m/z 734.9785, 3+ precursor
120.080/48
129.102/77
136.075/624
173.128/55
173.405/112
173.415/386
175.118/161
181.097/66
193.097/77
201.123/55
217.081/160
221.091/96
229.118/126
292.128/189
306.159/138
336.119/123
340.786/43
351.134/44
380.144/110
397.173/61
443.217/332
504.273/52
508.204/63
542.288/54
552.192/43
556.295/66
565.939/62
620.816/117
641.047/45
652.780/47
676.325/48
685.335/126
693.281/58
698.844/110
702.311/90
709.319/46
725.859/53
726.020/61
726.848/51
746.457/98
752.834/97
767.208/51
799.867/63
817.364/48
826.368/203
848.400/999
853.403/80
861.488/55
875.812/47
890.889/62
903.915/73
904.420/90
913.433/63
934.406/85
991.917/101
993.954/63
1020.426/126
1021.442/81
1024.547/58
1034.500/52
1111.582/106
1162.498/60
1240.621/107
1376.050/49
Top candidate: YGDSEFTVQSTTGHC[+47.9847]VHMR
Probability correct: 0.90
Modified residues: trioxidation on C15 | Calculated monoisotopic mass: 2201.9106 Da | Error: +1.4 ppm | Share of listed intensity explained: 36% | Bond coverage: 13 of 18 | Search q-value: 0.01 | Protein: Heterogeneous nuclear ribonucleoprotein F (HNRNPF, P52597) | Species: Homo sapiens | Measured neutral mass: 2201.914 Da | Order not shown by the fragments: Q9-H14
Fragment ions:
175.12 y1
306.16 y2
443.22 y3
542.29 y4
693.28 y5
652.78 y11^2
702.31 y12^2
752.83 y13^2
826.37 y14^2
890.89 y15^2
934.41 y16^2
991.92 y17^2
1020.43 y18^2
221.09 b2
336.12 b3
552.19 b5
817.36 y14-18^2
193.10 a2
120.08 imm. F
136.08 imm. Y

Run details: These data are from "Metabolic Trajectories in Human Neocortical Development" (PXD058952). This one is from Homo sapiens. Proteins were cut into peptides with trypsin. Fragmentation by HCD; spectra measured on Orbitrap Fusion.